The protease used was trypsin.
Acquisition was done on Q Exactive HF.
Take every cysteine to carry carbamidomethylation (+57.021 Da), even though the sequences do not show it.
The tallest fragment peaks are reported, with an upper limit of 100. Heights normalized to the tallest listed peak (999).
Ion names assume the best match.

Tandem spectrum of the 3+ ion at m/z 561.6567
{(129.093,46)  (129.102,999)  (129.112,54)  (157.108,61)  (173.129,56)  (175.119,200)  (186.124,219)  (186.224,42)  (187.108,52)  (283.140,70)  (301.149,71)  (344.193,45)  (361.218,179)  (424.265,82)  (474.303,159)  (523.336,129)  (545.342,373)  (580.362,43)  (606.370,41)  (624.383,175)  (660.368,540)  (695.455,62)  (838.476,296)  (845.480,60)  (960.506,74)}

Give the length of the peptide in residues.
The peptide has 16 residues.

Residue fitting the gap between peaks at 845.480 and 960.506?
Delta = 115.026; match: aspartate (D) (residue mass 115.027).

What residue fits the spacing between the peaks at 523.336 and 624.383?
Delta = 101.047; match: threonine (T) (residue mass 101.048).

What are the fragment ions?
129.112 is a(1), 157.108 is y(1)-18, 175.119 is y(1), 186.124 is internal GK, 187.108 is internal SV, 301.149 is internal DGK, 344.193 is y(3)-17, 361.218 is y(3), 424.265 is b(4), 474.303 is y(4), 523.336 is b(5), 545.342 is y(5), 606.370 is b(6)-18, 624.383 is b(6), 660.368 is y(6), 838.476 is b(8), 845.480 is y(8), 960.506 is y(9)

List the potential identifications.
RPGIVTVDGKDAISVR (confident, 99%)

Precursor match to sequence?
The deviation from the calculated m/z of 561.6564 is +0.4 ppm.

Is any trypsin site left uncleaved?
The number of missed sites is 1: after K10.